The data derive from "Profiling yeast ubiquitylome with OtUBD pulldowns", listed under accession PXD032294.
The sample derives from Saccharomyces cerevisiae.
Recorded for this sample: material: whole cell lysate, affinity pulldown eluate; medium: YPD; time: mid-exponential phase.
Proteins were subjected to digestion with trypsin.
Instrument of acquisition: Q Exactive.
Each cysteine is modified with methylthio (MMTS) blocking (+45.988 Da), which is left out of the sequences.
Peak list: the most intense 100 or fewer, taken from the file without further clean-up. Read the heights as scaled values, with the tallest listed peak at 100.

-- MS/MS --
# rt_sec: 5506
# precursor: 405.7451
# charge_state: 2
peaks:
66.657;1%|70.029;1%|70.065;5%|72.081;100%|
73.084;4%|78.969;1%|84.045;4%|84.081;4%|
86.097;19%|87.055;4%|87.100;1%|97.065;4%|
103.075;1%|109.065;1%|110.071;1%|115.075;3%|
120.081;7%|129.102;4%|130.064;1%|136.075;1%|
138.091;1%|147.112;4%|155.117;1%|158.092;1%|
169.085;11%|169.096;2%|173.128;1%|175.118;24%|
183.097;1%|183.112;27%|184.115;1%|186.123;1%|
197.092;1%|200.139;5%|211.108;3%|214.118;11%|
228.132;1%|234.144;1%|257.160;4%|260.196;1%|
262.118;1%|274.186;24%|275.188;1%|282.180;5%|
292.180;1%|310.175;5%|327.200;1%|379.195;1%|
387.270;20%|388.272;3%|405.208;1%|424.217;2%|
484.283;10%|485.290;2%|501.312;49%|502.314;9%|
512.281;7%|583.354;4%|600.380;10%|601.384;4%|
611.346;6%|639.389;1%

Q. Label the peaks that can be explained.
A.
  175.118 y1
  274.186 y2
  387.270 y3
  501.312 y4
  600.380 y5
  211.108 b2
  310.175 b3
  424.217 b4
  158.092 y1-NH3
  257.160 y2-NH3
  484.283 y4-NH3
  583.354 y5-NH3
  292.180 y5-NH3^2
  84.045 a1
  183.112 a2
  282.180 a3
  186.123 internal VN-CO
  200.139 internal NI-CO
  214.118 internal VN
  228.132 internal NI
  327.200 internal VNI
  72.081 imm V
  86.097 imm L/I
  87.055 imm N
  73.084 imm V+i
  87.100 imm L/I+i
  184.115 a2+i
  275.188 y2+i
  388.272 y3+i
  485.290 y4-NH3+i
  502.314 y4+i
  601.384 y5+i

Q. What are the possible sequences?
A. (pyro)-QVVNIVR - 99%

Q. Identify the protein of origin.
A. Arrestin-related trafficking adapter 3 (ALY2, P47029), residues 335 to 341.

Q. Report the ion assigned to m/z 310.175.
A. Assignment for m/z 310.175: b3, i.e. the first 3 residues (QVV), charge 1+.

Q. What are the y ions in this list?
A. y1, y2, y3, y4 and y5.